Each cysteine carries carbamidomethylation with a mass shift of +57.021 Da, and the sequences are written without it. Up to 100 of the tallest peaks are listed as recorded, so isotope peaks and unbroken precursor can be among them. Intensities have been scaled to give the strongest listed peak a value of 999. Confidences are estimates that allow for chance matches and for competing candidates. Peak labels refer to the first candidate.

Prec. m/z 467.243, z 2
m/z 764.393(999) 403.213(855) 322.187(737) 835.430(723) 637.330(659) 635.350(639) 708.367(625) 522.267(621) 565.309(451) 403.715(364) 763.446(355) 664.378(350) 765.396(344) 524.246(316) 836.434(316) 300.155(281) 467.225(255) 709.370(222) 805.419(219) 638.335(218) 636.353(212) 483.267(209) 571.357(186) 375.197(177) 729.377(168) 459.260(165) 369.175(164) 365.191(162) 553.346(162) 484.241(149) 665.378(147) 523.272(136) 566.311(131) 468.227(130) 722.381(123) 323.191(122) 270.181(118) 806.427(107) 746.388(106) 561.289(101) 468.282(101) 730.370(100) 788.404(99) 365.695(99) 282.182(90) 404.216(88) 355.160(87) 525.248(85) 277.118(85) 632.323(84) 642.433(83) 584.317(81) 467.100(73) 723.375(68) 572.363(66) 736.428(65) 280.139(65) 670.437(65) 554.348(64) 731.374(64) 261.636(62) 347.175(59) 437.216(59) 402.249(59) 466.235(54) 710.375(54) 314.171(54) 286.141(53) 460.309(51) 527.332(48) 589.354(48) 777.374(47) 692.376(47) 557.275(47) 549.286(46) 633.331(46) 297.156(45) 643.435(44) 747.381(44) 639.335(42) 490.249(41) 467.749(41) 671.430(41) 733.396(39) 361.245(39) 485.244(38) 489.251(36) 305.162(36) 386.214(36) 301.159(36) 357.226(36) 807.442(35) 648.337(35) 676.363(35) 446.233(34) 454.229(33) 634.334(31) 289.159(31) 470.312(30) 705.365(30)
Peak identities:
322.187 y2 +FR
437.216 y3 +D
524.246 y4 +S
637.330 y5 +L
708.367 y6 +A
805.419 y7 +P
403.213 y7^2
297.156 b4
305.162 y2-NH3
282.182 int. PAL
484.241 int. PALSD
323.191 y2 M+1
403.715 y7^2 M+1
404.216 y7^2 M+2
485.244 int. PALSD M+1
525.248 y4 M+1
638.335 y5 M+1
639.335 y5 M+2
709.370 y6 M+1
710.375 y6 M+2
806.427 y7 M+1
Assignment: GAPALSDFR
ID confidence: confident, 99%
Mods: none | Backbone bonds with an ion: 6 of 8 | Source protein: Phosphoribosylformylglycinamidine synthase (purL, Q1D9V4) | Species: Myxococcus xanthus | Neutral mass: 932.471 Da
Further peaks fit a co-eluting peptide: VAELFEAR [z=2] - b3 300.155, y3 375.197, y4 522.267, y5 635.350, y6 764.393, y7 835.430

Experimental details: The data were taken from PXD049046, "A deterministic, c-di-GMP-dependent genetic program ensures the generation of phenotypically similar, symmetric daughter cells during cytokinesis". Material from Myxococcus xanthus was analysed. Conditions of this sample: material: cells; treatment: biotin 100 µM and cephalexin 35 µg/ml; time: 4 h; medium: 1% CTT liquid medium; extract: streptavidin enrichment of biotinylated proteins, on-bead tryptic digest. Digest: trypsin. Instrument: Orbitrap Exploris 480; fragmentation: HCD.